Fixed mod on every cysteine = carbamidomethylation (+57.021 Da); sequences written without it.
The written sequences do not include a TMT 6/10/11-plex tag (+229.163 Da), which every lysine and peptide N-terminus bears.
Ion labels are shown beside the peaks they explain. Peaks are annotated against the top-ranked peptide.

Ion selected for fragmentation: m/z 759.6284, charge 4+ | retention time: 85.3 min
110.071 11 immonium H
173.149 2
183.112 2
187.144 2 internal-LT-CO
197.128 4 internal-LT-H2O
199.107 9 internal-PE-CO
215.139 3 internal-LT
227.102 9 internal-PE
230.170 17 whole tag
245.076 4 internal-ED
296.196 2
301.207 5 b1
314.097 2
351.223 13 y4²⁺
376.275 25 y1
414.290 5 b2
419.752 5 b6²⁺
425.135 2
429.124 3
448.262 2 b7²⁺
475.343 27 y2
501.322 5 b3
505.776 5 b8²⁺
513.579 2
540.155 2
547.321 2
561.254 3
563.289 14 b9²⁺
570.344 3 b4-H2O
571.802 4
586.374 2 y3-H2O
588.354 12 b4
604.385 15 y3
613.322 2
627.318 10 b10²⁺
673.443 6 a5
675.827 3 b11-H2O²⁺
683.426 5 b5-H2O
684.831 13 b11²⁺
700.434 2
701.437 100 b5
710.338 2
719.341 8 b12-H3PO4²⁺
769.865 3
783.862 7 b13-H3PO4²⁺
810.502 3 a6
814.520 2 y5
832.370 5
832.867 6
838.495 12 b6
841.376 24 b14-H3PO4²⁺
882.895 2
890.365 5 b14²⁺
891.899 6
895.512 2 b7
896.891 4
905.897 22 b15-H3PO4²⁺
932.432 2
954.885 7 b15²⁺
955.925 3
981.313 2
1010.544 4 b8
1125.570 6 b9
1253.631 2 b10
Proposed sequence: ALSSLHGDDQDS[Phospho]EDEVLTIPEVK
Chance of being right: 99%
Next best: n/a
Modifications: phosphorylation on S12; Formula: C121[13C]8H210N29[15N]2O50P; Precursor error: +1.8 ppm; Protein match: Cation-independent mannose-6-phosphate receptor (IGF2R, P11717); Neutral mass: 3034.484 Da; Stretches of unproven order: S12-D14, V16-T18

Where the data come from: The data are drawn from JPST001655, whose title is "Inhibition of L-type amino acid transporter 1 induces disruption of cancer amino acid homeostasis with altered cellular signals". Sampled organism(s): Homo sapiens. Cleavage enzyme: trypsin. The mass spectrometer used for acquisition was Q Exactive.